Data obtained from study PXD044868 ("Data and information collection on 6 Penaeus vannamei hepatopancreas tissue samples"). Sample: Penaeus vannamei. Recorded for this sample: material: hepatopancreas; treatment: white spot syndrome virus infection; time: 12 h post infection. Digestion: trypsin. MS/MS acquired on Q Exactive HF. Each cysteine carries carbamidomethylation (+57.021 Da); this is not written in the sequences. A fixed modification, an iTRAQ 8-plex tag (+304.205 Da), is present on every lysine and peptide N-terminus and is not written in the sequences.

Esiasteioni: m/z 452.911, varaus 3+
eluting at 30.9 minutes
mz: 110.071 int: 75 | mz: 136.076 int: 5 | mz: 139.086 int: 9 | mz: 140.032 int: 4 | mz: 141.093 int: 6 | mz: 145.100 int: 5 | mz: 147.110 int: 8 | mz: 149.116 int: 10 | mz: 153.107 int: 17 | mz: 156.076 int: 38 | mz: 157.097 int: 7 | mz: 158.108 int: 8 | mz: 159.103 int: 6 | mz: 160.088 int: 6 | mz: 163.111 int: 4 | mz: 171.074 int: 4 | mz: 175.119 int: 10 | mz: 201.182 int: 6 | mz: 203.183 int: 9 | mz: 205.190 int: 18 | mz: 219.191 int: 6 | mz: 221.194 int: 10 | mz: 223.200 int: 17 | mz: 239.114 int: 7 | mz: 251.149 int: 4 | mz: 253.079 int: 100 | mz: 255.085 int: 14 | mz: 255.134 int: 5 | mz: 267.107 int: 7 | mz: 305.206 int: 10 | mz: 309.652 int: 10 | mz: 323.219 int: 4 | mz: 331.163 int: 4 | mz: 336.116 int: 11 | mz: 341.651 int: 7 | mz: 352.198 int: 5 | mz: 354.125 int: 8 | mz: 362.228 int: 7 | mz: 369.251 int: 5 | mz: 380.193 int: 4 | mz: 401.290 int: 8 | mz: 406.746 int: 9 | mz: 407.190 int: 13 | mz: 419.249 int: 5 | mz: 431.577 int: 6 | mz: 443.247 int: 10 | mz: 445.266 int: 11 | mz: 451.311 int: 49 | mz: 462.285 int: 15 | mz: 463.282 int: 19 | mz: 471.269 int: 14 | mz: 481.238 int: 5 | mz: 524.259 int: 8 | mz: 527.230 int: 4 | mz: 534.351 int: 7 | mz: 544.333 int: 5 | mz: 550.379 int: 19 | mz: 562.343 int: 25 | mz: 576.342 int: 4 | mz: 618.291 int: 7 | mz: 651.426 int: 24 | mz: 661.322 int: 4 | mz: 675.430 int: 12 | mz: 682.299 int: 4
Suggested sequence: GTVIHELM(ox)H [0.99]
Formula: C52[13C]7H97N16[15N]O17S; Monoisotopic mass: 1355.7174 Da; Share of listed intensity explained: 35%; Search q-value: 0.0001; Neutral mass: 1355.711 Da
Fragment matches: H immonium at 110.071, y1+ at 156.076, b3+ at 562.343, b2+ at 463.282, b6++ at 471.269, b4+ at 675.430, b2-H2O+ at 445.266, y5-CH4SO++ at 309.652, b5++ at 406.746, b1+ at 362.228, y2-CH4SO+ at 239.114, a3+ at 534.351, y5++ at 341.651, prec-CH4SO+++ at 431.577, b3-H2O+ at 544.333, y4-CH4SO+ at 481.238, y3-CH4SO+ at 352.198, y4-H2O+ at 527.230, int. IHE at 380.193, y5+ at 682.299